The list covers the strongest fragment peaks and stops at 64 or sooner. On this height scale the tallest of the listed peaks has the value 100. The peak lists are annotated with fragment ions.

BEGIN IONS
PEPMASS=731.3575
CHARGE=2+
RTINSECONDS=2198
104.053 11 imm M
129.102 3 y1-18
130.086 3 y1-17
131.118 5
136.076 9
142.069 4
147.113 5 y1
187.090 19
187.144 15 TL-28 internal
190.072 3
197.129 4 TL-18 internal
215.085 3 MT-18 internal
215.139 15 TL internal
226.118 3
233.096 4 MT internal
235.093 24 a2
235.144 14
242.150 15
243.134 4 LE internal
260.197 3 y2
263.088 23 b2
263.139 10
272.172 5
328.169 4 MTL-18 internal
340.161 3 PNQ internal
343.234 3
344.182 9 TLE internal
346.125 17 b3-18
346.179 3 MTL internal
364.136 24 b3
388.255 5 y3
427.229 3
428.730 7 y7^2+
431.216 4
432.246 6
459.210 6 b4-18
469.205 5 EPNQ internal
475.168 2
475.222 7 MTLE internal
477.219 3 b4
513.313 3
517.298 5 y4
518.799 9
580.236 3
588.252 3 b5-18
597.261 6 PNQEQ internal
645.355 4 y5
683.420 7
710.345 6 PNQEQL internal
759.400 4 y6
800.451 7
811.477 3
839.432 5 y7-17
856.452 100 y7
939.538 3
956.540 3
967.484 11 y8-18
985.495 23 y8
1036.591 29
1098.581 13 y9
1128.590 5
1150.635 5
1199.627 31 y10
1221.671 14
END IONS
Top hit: MMTLEPNQEQLK
Confidence in the match: 0.99
Not ruled out: none
Mods: none
Calculated monoisotopic mass: 1460.7003 Da
Precursor mass error: +0.1 ppm
Intensity explained: 68%
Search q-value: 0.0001
Protein: Fructose-bisphosphate aldolase class 1 (fda, P74309)
Position in protein: 1-12
Residues the ladder does not order: none
Probable co-eluting peptide: LQANPQQGIQLPR (2+, m/z 731.91): b2 (242.15); y2 (272.17); b4 (427.23); y4 (513.31); y6 (683.42); y7 (811.48); y8 (939.54); y9 (1036.59); y10 (1150.64); y11 (1221.67)

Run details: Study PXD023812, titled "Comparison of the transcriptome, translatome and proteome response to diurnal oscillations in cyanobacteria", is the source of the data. Organism: Synechocystis sp. PCC 6803 substr. GT-I. Conditions of this sample: strain: PCC 6803 substrain GT-I; material: cells; medium: BG-11; setting: turbidostat photobioreactor, artificial day-night light regime, 7% CO2. Proteins were cut into peptides with trypsin. Acquired on Q Exactive HF with HCD.